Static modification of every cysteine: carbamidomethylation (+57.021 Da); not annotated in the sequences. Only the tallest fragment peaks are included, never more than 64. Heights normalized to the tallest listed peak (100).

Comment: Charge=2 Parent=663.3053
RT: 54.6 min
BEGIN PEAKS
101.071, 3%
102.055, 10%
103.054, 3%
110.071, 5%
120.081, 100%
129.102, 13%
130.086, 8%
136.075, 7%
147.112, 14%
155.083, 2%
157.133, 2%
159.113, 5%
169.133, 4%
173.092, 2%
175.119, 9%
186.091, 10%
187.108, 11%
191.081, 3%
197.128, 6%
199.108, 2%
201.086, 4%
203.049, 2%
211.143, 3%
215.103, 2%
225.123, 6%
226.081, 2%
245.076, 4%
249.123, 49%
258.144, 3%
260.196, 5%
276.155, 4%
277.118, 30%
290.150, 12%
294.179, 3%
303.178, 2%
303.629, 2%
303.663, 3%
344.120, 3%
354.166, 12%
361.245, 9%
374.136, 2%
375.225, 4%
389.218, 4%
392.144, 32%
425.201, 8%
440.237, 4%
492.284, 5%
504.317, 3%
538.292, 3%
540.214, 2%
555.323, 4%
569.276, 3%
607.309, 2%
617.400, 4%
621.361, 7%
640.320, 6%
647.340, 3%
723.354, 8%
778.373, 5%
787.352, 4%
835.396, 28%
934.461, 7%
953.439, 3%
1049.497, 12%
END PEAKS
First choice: FEDVGGNDMTLK (0.99)
Modified residues: none | Calculated monoisotopic mass: 1324.5969 Da | Precursor error: -0.7 ppm | Explained intensity: 65% | Bonds covered: 9 of 11 | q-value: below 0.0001 | Protein match: Nuclear valosin-containing protein-like (NVL, O15381) | Neutral mass: 1324.596 Da | Residues the ladder does not order: F1-E2, G6-N7
Ion assignments: y1 147.112; y2 260.196; y3 361.245; y4 492.284; y5 607.309; y7 778.373; y8 835.396; y9 934.461; y10 1049.497; b2 277.118; b3 392.144; y1-18 129.102; y1-17 130.086; b3-18 374.136; a2 249.123; internal DV-28 187.108; internal DV 215.103; internal ED 245.076; internal GGND 344.120; imm. E 102.055; imm. F 120.081

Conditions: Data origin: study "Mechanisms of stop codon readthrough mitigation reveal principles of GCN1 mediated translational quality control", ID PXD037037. Species listed for the study: Caenorhabditis elegans and Homo sapiens. Protein cleavage by trypsin. MS/MS on Q Exactive HF, fragmentation by HCD.